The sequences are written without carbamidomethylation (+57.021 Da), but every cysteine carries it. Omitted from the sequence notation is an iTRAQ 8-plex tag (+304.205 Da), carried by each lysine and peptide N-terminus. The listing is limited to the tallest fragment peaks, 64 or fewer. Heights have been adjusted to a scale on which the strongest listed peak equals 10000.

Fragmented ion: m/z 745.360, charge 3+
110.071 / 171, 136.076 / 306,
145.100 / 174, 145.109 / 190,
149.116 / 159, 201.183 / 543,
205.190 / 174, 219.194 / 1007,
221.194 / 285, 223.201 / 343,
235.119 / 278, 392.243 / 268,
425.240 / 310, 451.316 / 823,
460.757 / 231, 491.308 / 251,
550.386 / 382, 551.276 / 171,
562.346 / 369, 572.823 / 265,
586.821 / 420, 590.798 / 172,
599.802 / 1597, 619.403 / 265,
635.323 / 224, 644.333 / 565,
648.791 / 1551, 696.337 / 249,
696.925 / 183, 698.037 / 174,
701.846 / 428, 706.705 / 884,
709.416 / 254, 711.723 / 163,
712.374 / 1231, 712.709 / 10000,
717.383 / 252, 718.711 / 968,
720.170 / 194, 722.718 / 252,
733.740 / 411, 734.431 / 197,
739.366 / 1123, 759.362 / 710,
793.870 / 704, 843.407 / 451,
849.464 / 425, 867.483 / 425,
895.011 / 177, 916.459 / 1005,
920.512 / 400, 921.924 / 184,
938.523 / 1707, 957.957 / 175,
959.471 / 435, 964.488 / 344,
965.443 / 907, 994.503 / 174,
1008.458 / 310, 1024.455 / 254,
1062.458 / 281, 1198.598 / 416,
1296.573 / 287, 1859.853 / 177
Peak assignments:
- y1 +K, 451.316
- y2 +V, 550.386
- y3 +S[+79.9663], 717.383
- y6 +DDD, 1062.458
- y8 +PH, 1296.573
- y8 2+, 648.791
- y14 2+, 921.924
- b1 +S, 392.243
- b2 +V, 491.308
- b3 +A, 562.346
- b4 +F, 709.416
- b6 +GT, 867.483
- b7 +A, 938.523
- b9 2+ +PH, 586.821
- b10 2+ +D, 644.333
- b11 2+ +D, 701.846
- b12 2+ +D, 759.362
- y3-H3PO4, 619.403
- y4-H3PO4, 734.431
- y6-H3PO4, 964.488
- y7-H3PO4 2+, 551.276
- y8-H3PO4, 1198.598
- y8-H3PO4 2+, 599.802
- b6-H2O, 849.464
- b7-H2O, 920.512
- b10-H2O 2+, 635.323
- b13-H3PO4 2+, 793.870
- b14-H3PO4 2+, 843.407
- precursor-H3PO4 3+, 712.709
- precursor-H2O 3+, 739.366
- int. PH, 235.119
- Imm-H, 110.071
Call: SVAFGTAPHDDDS[+79.9663]VK
Confidence: 0.90
Calculated monoisotopic mass: 2233.0878 Da
Bonds covered: 12 of 14
Precursor neutral mass: 2233.058 Da

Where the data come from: The sample material stems from Phaeodactylum tricornutum. Trypsin digestion, iTRAQ 8-plex labelling, fractionation, IMAC phosphopeptide enrichment for phospho runs, LC-MS/MS on LTQ Orbitrap Velos or Velos Pro. Sample conditions: material: cells; fraction: fraction 2. Measured on LTQ Orbitrap Velos.